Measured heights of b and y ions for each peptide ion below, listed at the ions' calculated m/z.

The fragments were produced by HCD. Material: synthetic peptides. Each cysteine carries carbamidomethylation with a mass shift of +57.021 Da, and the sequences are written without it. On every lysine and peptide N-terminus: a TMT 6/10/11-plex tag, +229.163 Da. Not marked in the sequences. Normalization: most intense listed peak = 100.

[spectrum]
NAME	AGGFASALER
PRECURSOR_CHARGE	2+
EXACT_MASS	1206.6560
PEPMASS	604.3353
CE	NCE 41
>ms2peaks
175.119  100 y1
301.207  18 b1
304.162  8 y2
358.229  7 b2
415.250  16 b3
417.246  5 y3
488.283  7 y4
562.319  39 b4
575.315  8 y5
633.356  34 b5
646.352  8 y6
720.388  51 b6
791.425  59 b7
793.420  4 y7
850.442  7 y8
904.509  14 b8
907.463  27 y9
1033.552  19 b9

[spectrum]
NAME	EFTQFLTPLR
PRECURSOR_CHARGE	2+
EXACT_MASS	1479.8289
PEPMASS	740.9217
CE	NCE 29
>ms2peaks
175.119  54 y1
359.213  68 b1
385.256  38 y3
486.303  21 y4
506.281  26 b2
599.388  7 y5
607.329  25 b3
735.387  38 b4
746.456  24 y6
874.515  20 y7
882.456  39 b5
975.562  34 y8
995.540  48 b6
1096.588  100 b7
1122.631  56 y9
1306.724  37 b9

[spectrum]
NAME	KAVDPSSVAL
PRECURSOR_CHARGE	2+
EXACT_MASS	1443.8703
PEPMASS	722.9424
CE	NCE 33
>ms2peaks
132.102  2 y1
203.139  9 y2
485.310  5 b5^2
528.826  18 b6^2
572.342  85 b7^2
573.324  11 y6
587.428  4 b1
621.877  93 b8^2
657.395  100 b9^2
658.465  2 b2
757.534  5 b3
872.561  25 b4
1056.645  4 b6
1143.677  4 b7
1242.746  2 b8

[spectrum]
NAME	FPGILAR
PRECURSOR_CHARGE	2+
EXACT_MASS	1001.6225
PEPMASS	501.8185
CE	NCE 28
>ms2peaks
175.119  79 y1
246.156  3 y2
313.703  3 y6^2
377.239  100 b1
529.346  3 y5
531.313  9 b3
626.398  94 y6
644.397  33 b4
757.481  30 b5
828.518  27 b6

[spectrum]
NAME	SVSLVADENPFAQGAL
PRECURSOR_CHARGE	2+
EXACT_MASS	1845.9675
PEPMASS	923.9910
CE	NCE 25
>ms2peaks
132.102  3 y1
203.139  2 y2
260.160  2 y3
317.202  1 b1
388.219  21 y4
416.271  7 b2
459.256  11 y5
503.303  4 b3
616.387  13 b4
703.377  28 y7
715.455  37 b5
817.420  3 y8
901.519  19 b7
1030.562  24 b8
1144.605  100 b9
1241.657  2 b10
1388.726  16 b11
1459.763  18 b12

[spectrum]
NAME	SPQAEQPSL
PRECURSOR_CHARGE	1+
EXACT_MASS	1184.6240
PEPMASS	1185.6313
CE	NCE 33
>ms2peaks
219.134  6 y2
316.187  13 y3
317.202  46 b1
414.255  2 b2
444.245  3 y4
542.314  34 b3
613.351  34 b4
742.393  87 b5
869.436  19 y8
870.452  100 b6
967.505  3 b7
1054.537  7 b8